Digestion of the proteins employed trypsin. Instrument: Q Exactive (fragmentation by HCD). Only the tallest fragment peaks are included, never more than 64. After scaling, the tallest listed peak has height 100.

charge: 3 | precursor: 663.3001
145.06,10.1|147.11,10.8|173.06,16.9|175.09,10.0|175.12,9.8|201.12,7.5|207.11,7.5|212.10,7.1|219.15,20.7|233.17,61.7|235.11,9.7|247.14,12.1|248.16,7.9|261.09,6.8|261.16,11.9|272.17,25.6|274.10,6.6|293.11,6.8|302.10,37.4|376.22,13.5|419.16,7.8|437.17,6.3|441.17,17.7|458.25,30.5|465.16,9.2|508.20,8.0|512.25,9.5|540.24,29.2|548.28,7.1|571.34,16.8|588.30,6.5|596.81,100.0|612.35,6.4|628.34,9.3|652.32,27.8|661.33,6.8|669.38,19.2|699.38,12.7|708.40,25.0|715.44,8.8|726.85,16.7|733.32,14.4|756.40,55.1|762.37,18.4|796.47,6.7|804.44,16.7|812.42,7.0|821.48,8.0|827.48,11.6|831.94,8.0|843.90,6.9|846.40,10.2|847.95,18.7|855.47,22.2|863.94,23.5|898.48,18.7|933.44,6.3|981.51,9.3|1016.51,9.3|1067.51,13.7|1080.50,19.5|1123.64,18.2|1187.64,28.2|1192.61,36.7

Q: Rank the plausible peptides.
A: N[Deamidated]GEYAMEPNC[Carbamidomethyl]LHIWPR, probability 98%

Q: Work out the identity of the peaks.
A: {"a2": 145.06, "b2": 173.06, "y1": 175.12, "internal YA-CO": 207.11, "internal PN": 212.10, "internal YA": 235.11, "internal ME": 261.09, "y2": 272.17, "a3": 274.10, "internal EY": 293.11, "b3": 302.10, "a4": 437.17, "y3": 458.25, "b4": 465.16, "y8²⁺": 548.28, "y4": 571.34, "y9-NH3²⁺": 588.30, "y9²⁺": 596.81, "y10-H2O²⁺": 652.32, "y10²⁺": 661.33, "y5": 708.40, "y11²⁺": 726.85, "y12²⁺": 762.37, "y6": 821.48, "y13²⁺": 843.90, "y7": 981.51, "y9": 1192.61}

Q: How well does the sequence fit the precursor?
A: theoretical_mz=663.2978; error=+3.4 ppm.

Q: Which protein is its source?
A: Kynurenine 3-monooxygenase (Kmo, Q91WN4), residues 203 to 218.